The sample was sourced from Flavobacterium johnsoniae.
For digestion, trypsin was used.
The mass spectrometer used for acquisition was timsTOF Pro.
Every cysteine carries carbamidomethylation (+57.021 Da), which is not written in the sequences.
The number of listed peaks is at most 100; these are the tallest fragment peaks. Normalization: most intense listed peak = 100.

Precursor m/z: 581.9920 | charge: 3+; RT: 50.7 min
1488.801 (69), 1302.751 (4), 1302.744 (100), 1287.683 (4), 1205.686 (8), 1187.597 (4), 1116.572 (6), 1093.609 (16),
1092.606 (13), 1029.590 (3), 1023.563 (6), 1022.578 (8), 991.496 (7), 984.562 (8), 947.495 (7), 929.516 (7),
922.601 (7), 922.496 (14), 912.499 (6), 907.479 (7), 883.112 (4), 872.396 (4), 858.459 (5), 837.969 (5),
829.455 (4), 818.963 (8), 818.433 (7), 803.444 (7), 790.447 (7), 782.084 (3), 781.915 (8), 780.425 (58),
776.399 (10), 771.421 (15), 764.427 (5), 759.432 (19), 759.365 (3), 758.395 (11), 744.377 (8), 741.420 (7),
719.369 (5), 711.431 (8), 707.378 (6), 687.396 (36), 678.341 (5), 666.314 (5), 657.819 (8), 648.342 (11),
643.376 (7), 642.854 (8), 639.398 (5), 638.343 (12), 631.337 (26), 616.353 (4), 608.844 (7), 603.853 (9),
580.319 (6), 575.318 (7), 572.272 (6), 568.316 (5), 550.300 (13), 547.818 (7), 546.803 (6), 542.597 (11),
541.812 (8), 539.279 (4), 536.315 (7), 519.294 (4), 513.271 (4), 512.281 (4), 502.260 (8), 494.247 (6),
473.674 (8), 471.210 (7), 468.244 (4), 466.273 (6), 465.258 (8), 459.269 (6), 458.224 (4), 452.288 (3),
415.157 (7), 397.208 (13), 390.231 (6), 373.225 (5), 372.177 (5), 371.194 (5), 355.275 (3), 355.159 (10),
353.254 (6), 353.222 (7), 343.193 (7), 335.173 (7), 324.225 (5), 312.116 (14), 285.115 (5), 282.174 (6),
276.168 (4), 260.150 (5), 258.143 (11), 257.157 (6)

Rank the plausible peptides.
  ALADAPIAVYKGEAVQK | 99%

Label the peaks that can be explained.
258.14 is y2-NH3+ | 355.16 is int. ADAP | 371.19 is b4+ | 397.21 is int. DAPI | 539.28 is b6+ | 546.80 is y10++ | 631.34 is y6+ | 687.40 is y13++ | 741.42 is y7-H2O+ | 759.43 is y7+ | 771.42 is y15-H2O++ | 780.43 is y15++ | 922.50 is y8+ | 1092.61 is y10+ | 1093.61 is y10+ isotope | 1205.69 is y11+ | 1302.74 is y12+ | 1488.80 is y14+

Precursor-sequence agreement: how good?
Expected m/z 581.9928; deviation -1.4 ppm.